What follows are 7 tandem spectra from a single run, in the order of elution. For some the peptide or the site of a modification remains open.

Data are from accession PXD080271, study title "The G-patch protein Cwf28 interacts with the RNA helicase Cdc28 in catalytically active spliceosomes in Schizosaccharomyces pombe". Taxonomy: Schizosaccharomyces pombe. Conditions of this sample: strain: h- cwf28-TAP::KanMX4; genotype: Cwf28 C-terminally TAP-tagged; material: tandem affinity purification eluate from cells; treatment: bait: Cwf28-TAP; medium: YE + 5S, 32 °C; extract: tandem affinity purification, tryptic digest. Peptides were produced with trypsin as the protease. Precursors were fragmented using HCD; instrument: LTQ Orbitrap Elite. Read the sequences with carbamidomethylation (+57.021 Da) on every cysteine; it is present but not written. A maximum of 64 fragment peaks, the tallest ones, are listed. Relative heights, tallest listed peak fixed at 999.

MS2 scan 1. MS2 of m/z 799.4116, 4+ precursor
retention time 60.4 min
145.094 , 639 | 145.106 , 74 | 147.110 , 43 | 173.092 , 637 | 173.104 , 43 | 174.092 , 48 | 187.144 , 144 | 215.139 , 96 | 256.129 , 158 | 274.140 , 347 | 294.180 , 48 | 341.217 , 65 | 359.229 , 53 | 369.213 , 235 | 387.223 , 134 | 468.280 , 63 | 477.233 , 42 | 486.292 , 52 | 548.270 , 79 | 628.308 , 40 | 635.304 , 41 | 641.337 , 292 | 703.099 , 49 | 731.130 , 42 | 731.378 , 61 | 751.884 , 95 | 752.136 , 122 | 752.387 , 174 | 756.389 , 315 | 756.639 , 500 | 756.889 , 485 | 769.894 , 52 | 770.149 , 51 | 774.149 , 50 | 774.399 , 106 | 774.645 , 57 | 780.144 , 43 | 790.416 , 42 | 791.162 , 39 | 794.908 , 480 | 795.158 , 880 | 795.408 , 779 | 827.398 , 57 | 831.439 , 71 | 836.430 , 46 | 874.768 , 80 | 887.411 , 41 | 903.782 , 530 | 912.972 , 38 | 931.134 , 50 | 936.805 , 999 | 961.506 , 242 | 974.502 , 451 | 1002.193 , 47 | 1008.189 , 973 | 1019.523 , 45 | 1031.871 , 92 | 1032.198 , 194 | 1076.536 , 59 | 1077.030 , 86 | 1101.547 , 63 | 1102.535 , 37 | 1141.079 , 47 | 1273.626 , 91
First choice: TATIVSDNLKDDPYIFRPIAHMSESVFK [firm]
Matched peaks:
m/z 145.09: a2+
m/z 147.11: y1+
m/z 173.09: b2+
m/z 187.14: TI-CO internal
m/z 215.14: TI internal
m/z 256.13: b3-H2O+
m/z 274.14: b3+
m/z 294.18: y2+
m/z 359.23: a4+
m/z 369.21: b4-H2O+
m/z 387.22: b4+
m/z 468.28: b5-H2O+
m/z 486.29: b5+
m/z 628.31: b12-H2O++
m/z 641.34: y16+++
m/z 731.13: y25++++
m/z 731.38: y25++++ isotope
m/z 756.39: y26++++
m/z 756.64: y26++++ isotope
m/z 756.89: y26++++ 2nd isotope
m/z 774.15: y27++++
m/z 774.40: y27++++ isotope
m/z 774.65: y27++++ 2nd isotope
m/z 794.91: prec-H2O++++
m/z 795.16: prec-NH3++++
m/z 795.41: prec-NH3++++ isotope
m/z 827.40: y7+
m/z 831.44: y14++
m/z 836.43: y21+++
m/z 874.77: y22+++
m/z 903.78: y23+++
m/z 912.97: y15++
m/z 936.81: y24+++
m/z 961.51: y16++
m/z 974.50: y25+++
m/z 1008.19: y26+++
m/z 1031.87: y27+++
m/z 1032.20: y27+++ isotope
m/z 1076.54: y18++
m/z 1077.03: y18++ isotope
m/z 1273.63: b12+

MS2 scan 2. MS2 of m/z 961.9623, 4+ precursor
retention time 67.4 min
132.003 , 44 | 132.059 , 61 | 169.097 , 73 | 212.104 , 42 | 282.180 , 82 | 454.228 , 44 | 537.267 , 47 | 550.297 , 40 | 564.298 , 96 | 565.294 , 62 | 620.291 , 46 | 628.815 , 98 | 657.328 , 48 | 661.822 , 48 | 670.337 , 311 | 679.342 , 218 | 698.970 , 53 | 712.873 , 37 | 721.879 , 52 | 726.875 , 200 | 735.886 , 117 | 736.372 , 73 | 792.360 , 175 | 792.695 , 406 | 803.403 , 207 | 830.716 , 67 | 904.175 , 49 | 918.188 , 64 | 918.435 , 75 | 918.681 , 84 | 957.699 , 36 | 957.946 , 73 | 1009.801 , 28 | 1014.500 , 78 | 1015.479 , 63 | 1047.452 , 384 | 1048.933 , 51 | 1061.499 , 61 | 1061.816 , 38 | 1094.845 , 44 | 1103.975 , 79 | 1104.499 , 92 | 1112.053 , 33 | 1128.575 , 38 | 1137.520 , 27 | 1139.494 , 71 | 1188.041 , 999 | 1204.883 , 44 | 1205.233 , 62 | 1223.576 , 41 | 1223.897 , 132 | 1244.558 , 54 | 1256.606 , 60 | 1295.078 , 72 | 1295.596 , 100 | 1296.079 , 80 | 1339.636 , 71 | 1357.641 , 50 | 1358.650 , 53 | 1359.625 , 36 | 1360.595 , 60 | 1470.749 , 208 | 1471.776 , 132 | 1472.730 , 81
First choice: LRFGEAEPNLETLPALPDAIDMDEDEKEMLSEAR [good]
Matched peaks:
m/z 169.10: PA internal
m/z 212.10: PN internal
m/z 282.18: LPA internal
m/z 454.23: EPNL internal
m/z 564.30: b10++
m/z 565.29: PALPDA internal
m/z 628.82: b11++
m/z 657.33: b6-NH3+
m/z 670.34: b12-H2O++
m/z 679.34: b12++
m/z 726.88: b13-H2O++
m/z 735.89: b13++
m/z 792.36: y21+++
m/z 792.70: y21+++ isotope
m/z 803.40: b7+
m/z 957.70: prec-NH3++++
m/z 957.95: prec-NH3++++ isotope
m/z 1014.50: b9+
m/z 1047.45: y18++
m/z 1103.98: y19++
m/z 1139.49: y20++
m/z 1188.04: y21++
m/z 1244.56: y22++
m/z 1256.61: b11+
m/z 1359.63: y24++
m/z 1470.75: b13+

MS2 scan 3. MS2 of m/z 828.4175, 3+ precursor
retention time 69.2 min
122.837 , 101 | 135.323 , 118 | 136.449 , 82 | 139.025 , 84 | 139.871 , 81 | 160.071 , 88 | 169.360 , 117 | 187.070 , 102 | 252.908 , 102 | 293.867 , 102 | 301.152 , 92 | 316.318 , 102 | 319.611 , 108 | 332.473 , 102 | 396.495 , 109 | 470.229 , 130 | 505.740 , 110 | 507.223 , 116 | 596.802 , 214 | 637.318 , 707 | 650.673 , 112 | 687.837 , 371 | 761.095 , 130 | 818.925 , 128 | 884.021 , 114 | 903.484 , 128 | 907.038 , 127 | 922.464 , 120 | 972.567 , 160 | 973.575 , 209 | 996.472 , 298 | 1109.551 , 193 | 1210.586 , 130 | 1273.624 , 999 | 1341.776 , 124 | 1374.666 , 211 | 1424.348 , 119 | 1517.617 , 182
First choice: QNYTLYVGGITPTDDIEEIVSR [tentative]
Matched peaks:
m/z 507.22: b4+
m/z 637.32: y11++
m/z 687.84: y12++
m/z 996.47: b9+
m/z 1109.55: b10+
m/z 1210.59: b11+
m/z 1273.62: y11+
m/z 1374.67: y12+

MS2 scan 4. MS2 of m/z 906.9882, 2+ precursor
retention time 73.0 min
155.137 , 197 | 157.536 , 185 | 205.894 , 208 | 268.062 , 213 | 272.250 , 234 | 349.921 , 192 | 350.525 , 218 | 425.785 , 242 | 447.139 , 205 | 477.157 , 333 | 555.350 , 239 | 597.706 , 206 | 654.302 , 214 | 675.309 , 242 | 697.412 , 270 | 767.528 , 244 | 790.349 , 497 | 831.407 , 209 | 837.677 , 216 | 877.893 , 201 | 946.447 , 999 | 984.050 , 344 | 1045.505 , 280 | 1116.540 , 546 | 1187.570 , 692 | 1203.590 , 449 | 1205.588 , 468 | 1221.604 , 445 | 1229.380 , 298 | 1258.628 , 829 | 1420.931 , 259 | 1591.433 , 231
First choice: VTLGALAAAVGVGYYMTR [good]
Matched peaks:
m/z 555.35: b6+
m/z 697.41: b8+
m/z 790.35: y6+
m/z 946.45: y8+
m/z 1045.51: y9+
m/z 1116.54: y10+
m/z 1187.57: y11+
m/z 1258.63: y12+

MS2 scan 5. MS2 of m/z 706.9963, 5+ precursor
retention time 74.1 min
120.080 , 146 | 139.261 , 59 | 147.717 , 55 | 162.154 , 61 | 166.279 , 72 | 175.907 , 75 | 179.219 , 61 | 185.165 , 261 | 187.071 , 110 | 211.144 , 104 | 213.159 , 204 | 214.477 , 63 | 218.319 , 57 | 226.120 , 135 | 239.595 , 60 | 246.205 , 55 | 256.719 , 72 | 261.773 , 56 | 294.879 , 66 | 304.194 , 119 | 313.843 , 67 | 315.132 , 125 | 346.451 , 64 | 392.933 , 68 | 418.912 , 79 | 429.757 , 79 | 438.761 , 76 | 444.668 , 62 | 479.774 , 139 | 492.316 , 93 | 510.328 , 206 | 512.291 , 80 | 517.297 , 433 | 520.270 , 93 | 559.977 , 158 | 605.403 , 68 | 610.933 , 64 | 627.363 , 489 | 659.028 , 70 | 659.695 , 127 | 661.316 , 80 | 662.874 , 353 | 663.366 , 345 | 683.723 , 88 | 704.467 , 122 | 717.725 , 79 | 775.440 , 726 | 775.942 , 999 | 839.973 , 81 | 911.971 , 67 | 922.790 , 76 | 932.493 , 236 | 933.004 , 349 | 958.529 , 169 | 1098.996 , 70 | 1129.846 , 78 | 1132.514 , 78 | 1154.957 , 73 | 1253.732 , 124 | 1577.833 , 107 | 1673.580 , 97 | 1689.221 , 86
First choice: VIPILSVPVSTFETALGEQPQAPVVPNVKPFEK [good]
Matched peaks:
m/z 120.08: immonium F
m/z 185.17: a2+
m/z 187.07: GE internal
m/z 211.14: IP internal
m/z 213.16: b2+
m/z 479.77: y8++
m/z 510.33: PILSV internal
m/z 517.30: y14+++
m/z 520.27: y4+
m/z 559.98: y15+++
m/z 605.40: b6-H2O+
m/z 627.36: y11++
m/z 659.70: y18+++
m/z 661.32: PVSTFE internal
m/z 662.87: y12++
m/z 704.47: b7-H2O+
m/z 775.44: y14++
m/z 775.94: y14++ isotope
m/z 932.49: y17++
m/z 958.53: y8+
m/z 1253.73: b12+

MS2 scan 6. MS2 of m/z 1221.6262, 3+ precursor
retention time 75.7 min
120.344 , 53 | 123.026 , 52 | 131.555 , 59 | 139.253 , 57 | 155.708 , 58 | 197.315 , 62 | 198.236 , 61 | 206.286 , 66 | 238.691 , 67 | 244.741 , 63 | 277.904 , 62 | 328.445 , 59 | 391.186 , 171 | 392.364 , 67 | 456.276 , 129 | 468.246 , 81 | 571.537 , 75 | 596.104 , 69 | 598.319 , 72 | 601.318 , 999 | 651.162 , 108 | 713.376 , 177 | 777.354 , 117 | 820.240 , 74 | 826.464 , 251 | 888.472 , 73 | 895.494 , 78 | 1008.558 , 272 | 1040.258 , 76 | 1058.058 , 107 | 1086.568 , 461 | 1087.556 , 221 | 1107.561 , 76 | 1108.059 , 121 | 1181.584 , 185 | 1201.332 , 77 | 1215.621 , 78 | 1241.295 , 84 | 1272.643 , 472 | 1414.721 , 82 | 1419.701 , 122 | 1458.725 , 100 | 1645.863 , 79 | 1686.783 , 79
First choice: IAVATADAISIFEFPVSSSGLQSVGEPTSSIPIDEK [good]
Matched peaks:
m/z 391.19: y3+
m/z 456.28: b5+
m/z 601.32: y5+
m/z 713.38: b8+
m/z 826.46: b9+
m/z 888.47: y8+
m/z 895.49: b10-H2O+
m/z 1008.56: b11-H2O+
m/z 1086.57: y10+
m/z 1107.56: y22++
m/z 1108.06: y22++ isotope
m/z 1215.62: y11+
m/z 1272.64: y12+
m/z 1458.73: y14+
m/z 1645.86: b16+

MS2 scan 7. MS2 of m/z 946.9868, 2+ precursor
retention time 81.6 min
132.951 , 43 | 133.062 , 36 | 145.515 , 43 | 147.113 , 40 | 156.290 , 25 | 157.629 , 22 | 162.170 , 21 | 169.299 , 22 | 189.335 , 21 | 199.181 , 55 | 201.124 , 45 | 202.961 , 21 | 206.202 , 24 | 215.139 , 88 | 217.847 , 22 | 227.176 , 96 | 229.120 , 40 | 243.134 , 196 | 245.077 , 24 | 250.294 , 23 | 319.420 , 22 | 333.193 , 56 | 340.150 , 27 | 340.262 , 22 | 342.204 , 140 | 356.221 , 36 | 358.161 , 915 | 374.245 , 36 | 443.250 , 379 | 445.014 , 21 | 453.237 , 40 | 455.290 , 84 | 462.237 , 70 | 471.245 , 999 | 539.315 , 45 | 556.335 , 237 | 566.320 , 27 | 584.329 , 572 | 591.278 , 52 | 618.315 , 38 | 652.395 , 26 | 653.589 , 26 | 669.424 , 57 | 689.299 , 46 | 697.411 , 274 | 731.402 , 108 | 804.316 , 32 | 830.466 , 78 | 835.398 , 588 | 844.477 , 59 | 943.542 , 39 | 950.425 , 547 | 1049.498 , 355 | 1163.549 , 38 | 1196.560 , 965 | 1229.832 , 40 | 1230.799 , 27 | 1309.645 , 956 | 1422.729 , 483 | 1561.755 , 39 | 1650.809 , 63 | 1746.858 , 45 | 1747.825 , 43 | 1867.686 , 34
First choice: LEDIIIFVDPFEEWK [firm]
Matched peaks:
m/z 147.11: y1+
m/z 199.18: II-CO internal
m/z 201.12: DI-CO internal
m/z 215.14: a2+
m/z 227.18: II internal
m/z 229.12: DI internal
m/z 243.13: b2+
m/z 245.08: ED internal
m/z 333.19: y2+
m/z 340.15: b3-H2O+
m/z 340.26: III internal
m/z 342.20: DII internal
m/z 358.16: b3+
m/z 374.25: IIF internal
m/z 443.25: a4+
m/z 453.24: b4-H2O+
m/z 462.24: y3+
m/z 471.25: b4+
m/z 556.34: a5+
m/z 566.32: b5-H2O+
m/z 584.33: b5+
m/z 591.28: y4+
m/z 697.41: b6+
m/z 835.40: y6+
m/z 844.48: b7+
m/z 943.54: b8+
m/z 950.43: y7+
m/z 1049.50: y8+
m/z 1196.56: y9+
m/z 1309.65: y10+
m/z 1422.73: y11+
m/z 1746.86: b14+